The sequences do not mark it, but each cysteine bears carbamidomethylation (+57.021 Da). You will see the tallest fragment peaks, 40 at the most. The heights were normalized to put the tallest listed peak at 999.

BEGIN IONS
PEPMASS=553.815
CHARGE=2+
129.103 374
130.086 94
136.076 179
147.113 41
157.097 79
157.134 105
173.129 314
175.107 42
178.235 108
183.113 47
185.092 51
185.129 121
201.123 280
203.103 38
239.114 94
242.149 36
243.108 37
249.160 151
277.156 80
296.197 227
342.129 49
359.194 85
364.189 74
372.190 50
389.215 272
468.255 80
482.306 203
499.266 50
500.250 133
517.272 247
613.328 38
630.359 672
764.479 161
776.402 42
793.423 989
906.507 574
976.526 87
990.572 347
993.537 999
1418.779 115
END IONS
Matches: {"ISLYLQNQK": "99%"}
Chemical formula: C50H83N13O15 | Theoretical neutral mass: 1105.6132 Da | Explained intensity: 77% | Cleavages seen: 7 of 8 | Residues whose order the peaks leave open: N7-Q8
Peak labels: y_8 at 993.537 | y_6 at 793.423 | y_5 at 630.359 | y_7 at 906.507 | y_1-H2O at 129.103 | a_2 at 173.129 | b_2 at 201.123 | y_3 at 389.215 | y_4 at 517.272 | b_3-H2O at 296.197 | immonium Y at 136.076 | LY-CO internal at 249.160 | y_4-NH3 at 500.250 | y_1-NH3 at 130.086 | LY internal at 277.156 | SLY internal at 364.189 | y_4-H2O at 499.266 | y_3-NH3 at 372.190 | b_2-H2O at 183.113 | y_6-NH3 at 776.402 | y_1 at 147.113 | y_5-NH3 at 613.328 | QN internal at 243.108 | LQ internal at 242.149

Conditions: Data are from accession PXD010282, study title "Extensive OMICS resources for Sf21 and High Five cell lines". Organisms in this study: Spodoptera frugiperda and Trichoplusia ni. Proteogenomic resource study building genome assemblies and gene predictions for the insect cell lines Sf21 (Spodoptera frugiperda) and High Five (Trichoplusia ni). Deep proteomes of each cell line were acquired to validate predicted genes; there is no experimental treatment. Cleavage enzyme: trypsin. Fragment m/z values are singly charged equivalents where a charge could be assigned, and as recorded otherwise.